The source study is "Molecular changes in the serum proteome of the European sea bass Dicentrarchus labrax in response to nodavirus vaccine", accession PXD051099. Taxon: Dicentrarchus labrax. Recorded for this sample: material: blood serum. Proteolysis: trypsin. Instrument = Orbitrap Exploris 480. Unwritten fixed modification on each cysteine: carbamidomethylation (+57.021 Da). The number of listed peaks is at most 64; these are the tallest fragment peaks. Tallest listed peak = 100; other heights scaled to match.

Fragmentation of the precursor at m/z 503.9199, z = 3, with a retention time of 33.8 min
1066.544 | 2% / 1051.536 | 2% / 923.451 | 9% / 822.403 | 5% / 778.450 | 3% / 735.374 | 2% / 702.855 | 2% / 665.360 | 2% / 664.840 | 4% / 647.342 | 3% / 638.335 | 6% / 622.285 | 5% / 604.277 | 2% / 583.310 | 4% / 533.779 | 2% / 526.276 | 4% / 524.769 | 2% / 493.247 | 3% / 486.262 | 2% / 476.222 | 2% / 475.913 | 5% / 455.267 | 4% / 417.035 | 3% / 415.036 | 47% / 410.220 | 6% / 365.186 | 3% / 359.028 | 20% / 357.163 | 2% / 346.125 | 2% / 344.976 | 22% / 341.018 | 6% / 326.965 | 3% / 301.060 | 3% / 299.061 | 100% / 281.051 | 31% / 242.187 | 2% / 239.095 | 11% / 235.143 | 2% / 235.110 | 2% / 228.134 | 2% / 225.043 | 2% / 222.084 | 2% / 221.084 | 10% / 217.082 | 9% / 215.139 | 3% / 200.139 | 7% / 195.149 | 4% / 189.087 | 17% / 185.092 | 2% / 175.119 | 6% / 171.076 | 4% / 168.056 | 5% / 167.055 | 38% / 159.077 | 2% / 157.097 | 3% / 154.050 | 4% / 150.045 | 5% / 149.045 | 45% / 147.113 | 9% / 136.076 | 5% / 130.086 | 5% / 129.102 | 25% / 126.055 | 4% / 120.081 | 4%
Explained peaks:
y1: 147.11
y3: 365.19
y4: 493.25
y5: 622.29
y6: 735.37
y7: 822.40
y8: 923.45
y9: 1051.54
y9++: 526.28
y11++: 647.34
b2: 217.08
b3: 346.13
y1-H2O: 129.10
y1-NH3: 130.09
y4-NH3: 476.22
y5-H2O: 604.28
y11-H2O++: 638.34
y12-H2O++: 702.86
a2: 189.09
Sequence: SEELKTSLEQSMK
Match confidence: very strong
Molecular formula: C62H108N16O25S
Measured neutral mass: 1508.738 Da
Residues whose order the peaks leave open: S1-E2, S11-M12